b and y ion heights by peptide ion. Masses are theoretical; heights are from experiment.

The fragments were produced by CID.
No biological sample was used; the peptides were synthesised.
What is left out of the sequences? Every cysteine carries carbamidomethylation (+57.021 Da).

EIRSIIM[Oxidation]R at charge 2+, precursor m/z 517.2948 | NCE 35
175.119 : 3% <y1>
322.154 : 1% <y2>
396.231 : 1% <y6^2>
399.235 : 3% <b3>
435.238 : 3% <y3>
452.773 : 100% <y7^2>
548.323 : 1% <y4>
599.351 : 1% <b5>
635.354 : 4% <y5>
712.435 : 4% <b6>
859.471 : 5% <b7>

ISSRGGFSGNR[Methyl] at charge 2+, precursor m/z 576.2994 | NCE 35
189.135 : 18% <y1>
201.123 : 4% <b2>
251.143 : 2% <b5^2>
288.155 : 2% <b3>
303.178 : 9% <y2>
326.164 : 1% <y6^2>
354.675 : 2% <y7^2>
360.199 : 6% <y3>
396.704 : 1% <b8^2>
425.214 : 3% <b9^2>
432.725 : 1% <y8^2>
444.257 : 18% <b4>
447.231 : 13% <y4>
476.241 : 11% <y9^2>
482.236 : 5% <b10^2>
501.278 : 8% <b5>
519.757 : 8% <y10^2>
558.299 : 100% <b6>
594.299 : 7% <y5>
651.321 : 10% <y6>
705.368 : 9% <b7>
708.342 : 46% <y7>
792.400 : 11% <b8>
849.421 : 12% <b9>
864.443 : 2% <y8>
951.476 : 5% <y9>
963.464 : 39% <b10>

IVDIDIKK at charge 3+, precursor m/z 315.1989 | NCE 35
147.113 : 3% <y1>
194.650 : 44% <y3^2>
213.160 : 13% <b2>
275.208 : 3% <y2>
308.705 : 7% <y5^2>
328.187 : 4% <b3>
366.219 : 100% <y6^2>
388.292 : 3% <y3>
415.753 : 72% <y7^2>
503.319 : 5% <y4>
556.298 : 10% <b5>

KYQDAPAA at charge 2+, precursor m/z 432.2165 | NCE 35
161.092 : 1% <y2>
258.145 : 93% <y3>
292.166 : 3% <b2>
303.648 : 4% <b5^2>
329.182 : 8% <y4>
352.174 : 35% <b6^2>
387.693 : 54% <b7^2>
420.224 : 26% <b3>
444.209 : 10% <y5>
535.251 : 8% <b4>
572.267 : 3% <y6>
606.288 : 100% <b5>
703.341 : 3% <b6>
774.378 : 55% <b7>

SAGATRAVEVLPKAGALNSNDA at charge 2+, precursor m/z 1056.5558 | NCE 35
520.200 : 3% <y5>
544.284 : 6% <b6>
615.321 : 4% <b7>
633.284 : 3% <y6>
635.344 : 2% <y13^2>
704.321 : 2% <y7>
714.389 : 12% <b8>
740.418 : 2% <b16^2>
761.342 : 4% <y8>
796.960 : 2% <b17^2>
832.380 : 9% <y9>
843.432 : 49% <b9>
853.981 : 11% <b18^2>
862.968 : 1% <y17^2>
897.497 : 5% <b19^2>
913.492 : 2% <y18^2>
942.500 : 79% <b10>
949.010 : 2% <y19^2>
954.518 : 8% <b20^2>
960.474 : 7% <y10>
977.521 : 8% <y20^2>
1012.032 : 100% <b21^2>
1057.527 : 2% <y11>
1152.637 : 6% <b12>
1170.611 : 26% <y12>
1269.680 : 12% <y13>
1280.732 : 35% <b13>
1351.769 : 25% <b14>
1398.722 : 7% <y14>
1408.791 : 7% <b15>
1479.828 : 10% <b16>
1497.791 : 2% <y15>
1568.828 : 2% <y16>
1592.912 : 6% <b17>

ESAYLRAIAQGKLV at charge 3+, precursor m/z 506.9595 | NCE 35
217.082 : 1% <b2>
231.170 : 5% <y2>
272.676 : 7% <y5^2>
308.195 : 26% <y6^2>
359.265 : 2% <y3>
364.737 : 4% <y7^2>
400.255 : 2% <y8^2>
416.287 : 33% <y4>
451.182 : 2% <b4>
452.748 : 6% <b8^2>
478.306 : 59% <y9^2>
488.267 : 4% <b9^2>
534.848 : 53% <y10^2>
544.345 : 37% <y5>
552.296 : 2% <b10^2>
580.807 : 3% <b11^2>
615.382 : 100% <y6>
616.380 : 55% <y11^2>
644.854 : 3% <b12^2>
651.898 : 11% <y12^2>
695.414 : 2% <y13^2>
701.396 : 8% <b13^2>
728.466 : 3% <y7>
799.504 : 2% <y8>

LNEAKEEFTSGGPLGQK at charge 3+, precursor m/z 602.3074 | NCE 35
228.134 : 14% <b2>
271.668 : 5% <y5^2>
275.171 : 2% <y2>
300.179 : 3% <y6^2>
328.690 : 8% <y7^2>
332.193 : 14% <y3>
357.177 : 9% <b3>
372.206 : 26% <y8^2>
407.701 : 3% <b7^2>
422.730 : 29% <y9^2>
428.214 : 10% <b4>
445.277 : 4% <y4>
481.235 : 13% <b8^2>
496.264 : 8% <y10^2>
531.759 : 29% <b9^2>
542.330 : 28% <y5>
556.309 : 4% <b5>
560.785 : 2% <y11^2>
575.275 : 22% <b10^2>
625.307 : 1% <y12^2>
632.296 : 19% <b12^2>
656.373 : 100% <y7>
680.823 : 4% <b13^2>
685.352 : 3% <b6>
689.354 : 6% <y13^2>
724.873 : 38% <y14^2>
737.365 : 6% <b14^2>
743.405 : 78% <y8>
765.875 : 4% <b15^2>
789.394 : 82% <y15^2>
814.394 : 10% <b7>
829.905 : 26% <b16^2>
844.452 : 21% <y9>
846.415 : 22% <y16^2>
961.463 : 23% <b8>
991.521 : 2% <y10>
1062.510 : 14% <b9>
1149.542 : 2% <b10>

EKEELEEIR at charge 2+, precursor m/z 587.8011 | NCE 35
175.119 : 7% <y1>
258.145 : 7% <b2>
258.619 : 2% <b4^2>
288.203 : 55% <y2>
387.187 : 13% <b3>
417.246 : 32% <y3>
459.232 : 4% <y7^2>
516.230 : 4% <b4>
523.280 : 28% <y8^2>
546.288 : 53% <y4>
629.314 : 5% <b5>
659.372 : 46% <y5>
758.357 : 4% <b6>
788.415 : 53% <y6>
887.399 : 22% <b7>
917.457 : 100% <y7>
1000.483 : 6% <b8>

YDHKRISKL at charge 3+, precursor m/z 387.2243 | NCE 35
279.098 : 30% <b2>
372.758 : 20% <y6^2>
441.288 : 100% <y7^2>
498.801 : 30% <y8^2>
514.785 : 90% <b8^2>